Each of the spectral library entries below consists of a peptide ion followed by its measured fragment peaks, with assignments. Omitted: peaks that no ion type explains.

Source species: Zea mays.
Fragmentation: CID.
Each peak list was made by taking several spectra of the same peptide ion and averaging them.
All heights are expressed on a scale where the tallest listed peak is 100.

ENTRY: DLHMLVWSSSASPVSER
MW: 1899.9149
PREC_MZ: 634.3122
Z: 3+
294.16;38 = y5 2+
391.19;18 = y3
490.26;20 = y4
491.73;13 = b8 2+
587.31;85 = y5
610.29;68 = b5
628.28;15 = precursor-H2O 3+
674.33;100 = y6
709.36;50 = b6
745.38;50 = y7
814.39;22 = y8-H2O
832.41;29 = y8
895.45;15 = b7
982.46;11 = b8
1006.47;39 = y10
//
Match confidence: secure